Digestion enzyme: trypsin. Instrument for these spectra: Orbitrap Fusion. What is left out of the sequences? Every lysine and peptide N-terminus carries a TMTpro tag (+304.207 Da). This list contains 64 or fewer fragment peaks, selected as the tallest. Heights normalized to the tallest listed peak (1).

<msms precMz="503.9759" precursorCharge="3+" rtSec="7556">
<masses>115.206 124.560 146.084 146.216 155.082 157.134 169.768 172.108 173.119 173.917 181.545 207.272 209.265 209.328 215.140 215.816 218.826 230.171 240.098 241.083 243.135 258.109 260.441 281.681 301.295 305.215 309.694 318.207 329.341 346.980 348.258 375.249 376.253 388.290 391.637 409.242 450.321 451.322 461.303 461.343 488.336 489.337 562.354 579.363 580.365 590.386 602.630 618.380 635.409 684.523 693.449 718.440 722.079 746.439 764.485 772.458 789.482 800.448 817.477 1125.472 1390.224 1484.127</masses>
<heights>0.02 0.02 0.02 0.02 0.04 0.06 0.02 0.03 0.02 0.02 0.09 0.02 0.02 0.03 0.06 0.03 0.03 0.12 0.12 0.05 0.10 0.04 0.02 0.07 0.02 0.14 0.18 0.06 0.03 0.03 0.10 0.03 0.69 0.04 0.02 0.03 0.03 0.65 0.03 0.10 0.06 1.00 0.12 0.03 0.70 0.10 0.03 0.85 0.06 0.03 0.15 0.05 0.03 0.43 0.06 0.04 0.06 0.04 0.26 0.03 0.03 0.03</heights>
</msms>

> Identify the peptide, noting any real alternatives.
{"ALEQALEK": "near certain"}

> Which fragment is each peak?
215.140: internal LE-CO; 240.098: internal EQ-H2O; 243.135: internal LE; 258.109: internal EQ; 281.681: y(2)-H2O++; 305.215: tag ion; 348.258: a(1)+; 376.253: b(1)+; 451.322: y(1)+; 461.343: a(2)+; 489.337: b(2)+; 562.354: y(2)-H2O+; 580.365: y(2)+; 590.386: a(3)+; 618.380: b(3)+; 693.449: y(3)+; 718.440: a(4)+; 746.439: b(4)+; 764.485: y(4)+; 789.482: a(5)+; 800.448: b(5)-NH3+; 817.477: b(5)+

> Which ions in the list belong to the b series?
b1, b2, b3, b4 and b5.